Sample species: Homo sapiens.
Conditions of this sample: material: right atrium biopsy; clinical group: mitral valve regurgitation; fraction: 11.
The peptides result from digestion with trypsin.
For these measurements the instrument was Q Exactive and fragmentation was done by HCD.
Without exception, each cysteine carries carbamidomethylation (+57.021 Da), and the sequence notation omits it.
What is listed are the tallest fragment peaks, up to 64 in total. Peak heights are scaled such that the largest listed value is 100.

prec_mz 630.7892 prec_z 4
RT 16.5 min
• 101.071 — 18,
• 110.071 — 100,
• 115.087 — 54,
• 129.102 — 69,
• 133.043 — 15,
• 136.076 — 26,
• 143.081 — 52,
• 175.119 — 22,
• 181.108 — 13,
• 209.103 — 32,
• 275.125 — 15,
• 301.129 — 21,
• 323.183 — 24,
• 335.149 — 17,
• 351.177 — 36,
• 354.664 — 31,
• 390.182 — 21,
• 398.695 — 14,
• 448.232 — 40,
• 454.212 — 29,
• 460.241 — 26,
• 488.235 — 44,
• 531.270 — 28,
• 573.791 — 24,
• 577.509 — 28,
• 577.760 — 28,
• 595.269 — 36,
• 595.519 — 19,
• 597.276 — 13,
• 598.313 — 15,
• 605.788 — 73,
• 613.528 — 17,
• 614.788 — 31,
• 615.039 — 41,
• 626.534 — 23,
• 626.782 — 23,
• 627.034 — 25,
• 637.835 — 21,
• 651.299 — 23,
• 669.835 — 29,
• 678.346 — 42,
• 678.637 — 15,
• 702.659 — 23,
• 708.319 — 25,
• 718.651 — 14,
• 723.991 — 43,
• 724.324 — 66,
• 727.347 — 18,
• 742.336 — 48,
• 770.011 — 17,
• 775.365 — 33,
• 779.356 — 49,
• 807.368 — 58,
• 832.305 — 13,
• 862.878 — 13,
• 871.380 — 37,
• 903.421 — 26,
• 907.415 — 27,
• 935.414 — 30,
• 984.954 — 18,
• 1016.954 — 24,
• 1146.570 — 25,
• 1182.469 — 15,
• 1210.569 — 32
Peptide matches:
- AAAHHYGAQCDKPNKEFM(ox)LCR: confident
Chemical formula: C106H162N34O32S3
Calculated mass: 2519.1257 Da
Backbone bonds with an ion: 17 of 20
Species: Homo sapiens
Peak identities: y1 (175.12); y2 (335.15); y3 (448.23); y4 (595.27); y5 (742.34); y6 (871.38); y9 (1210.57); y9(2+) (605.79); y10(2+) (669.84); y11(2+) (727.35); y12(2+) (807.37); y15(2+) (935.41); y16(2+) (1016.95); y17(3+) (723.99); y18(4+) (577.51); b2 (143.08); b4 (351.18); b5 (488.24); b6 (651.30); b7 (708.32); b7(2+) (354.66); b8 (779.36); b8(2+) (390.18); b9 (907.42); b9(2+) (454.21); b11 (1182.47); y4-64 (531.27); y9-64 (1146.57); y9-64(2+) (573.79); y9-17(2+) (597.28); y10-64(2+) (637.84); y12-64(2+) (775.37); y13-17(2+) (862.88); y15-64(2+) (903.42); y16-64(2+) (984.95); a2 (115.09); a4 (323.18); a5 (460.24); p-64(4+) (614.79); p-17(4+) (626.53); AH-28 internal (181.11); AH internal (209.10); HH internal (275.13); HY internal (301.13); Q immonium (101.07); H immonium (110.07); C(cam) immonium (133.04); Y immonium (136.08); y18(4+)+i (577.76); p-64(4+)+i (615.04); p-17(4+)+i (626.78); p-17(4+)+2i (627.03); y17(3+)+i (724.32)